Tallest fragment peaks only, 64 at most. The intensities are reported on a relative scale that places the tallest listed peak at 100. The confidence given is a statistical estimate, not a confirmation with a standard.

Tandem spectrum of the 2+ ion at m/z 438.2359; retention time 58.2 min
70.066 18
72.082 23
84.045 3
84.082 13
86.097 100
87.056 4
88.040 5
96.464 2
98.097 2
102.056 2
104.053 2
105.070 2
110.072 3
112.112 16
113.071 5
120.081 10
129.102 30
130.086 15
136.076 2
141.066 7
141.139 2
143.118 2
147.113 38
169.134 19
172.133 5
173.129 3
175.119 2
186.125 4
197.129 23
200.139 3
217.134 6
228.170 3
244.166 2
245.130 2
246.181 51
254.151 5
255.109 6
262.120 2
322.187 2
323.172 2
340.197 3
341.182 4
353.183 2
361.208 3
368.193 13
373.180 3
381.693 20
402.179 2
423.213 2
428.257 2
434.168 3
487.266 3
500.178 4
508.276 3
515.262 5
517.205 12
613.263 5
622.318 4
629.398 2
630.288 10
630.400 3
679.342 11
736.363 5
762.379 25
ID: [Delta:H(2)C(2)]-LGGNFDVK (strong)
PTMs: an acetaldehyde adduct on the N-terminus | Monoisotopic mass: 874.4549 Da | Error: +2.7 ppm | Bond coverage: 7 of 7 | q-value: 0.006 | Residues whose order the peaks leave open: none
Peak annotations: imm L/I (86.097); y2 (246.181); y1 (147.113); y1-H2O (129.102); b2 (197.129); imm V (72.082); a2 (169.134); a1 (112.112); y1-NH3 (130.086); imm K-NH3 (84.082); b4 (368.193); y6 (679.342); b6 (630.288); imm F (120.081); b6-NH3 (613.263); b5 (515.262); y7 (736.363); imm D (88.040); b3 (254.151); imm N (87.056); y5 (622.318); a4 (340.197); y2-H2O (228.170); y3 (361.208); internal GNFD (434.168); a5 (487.266); y4 (508.276); internal NF (262.120)

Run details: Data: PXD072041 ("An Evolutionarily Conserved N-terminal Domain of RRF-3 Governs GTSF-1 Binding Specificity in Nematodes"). Species listed for the study: Caenorhabditis briggsae and Pristionchus pacificus. Sample details: material: whole animals (gravid adults); genotype: wild type; treatment: IgG control (rabbit IgG); time: adult; extract: immunoprecipitation. The proteins were cleaved with trypsin. Fragmentation by HCD; spectra measured on Q Exactive Plus.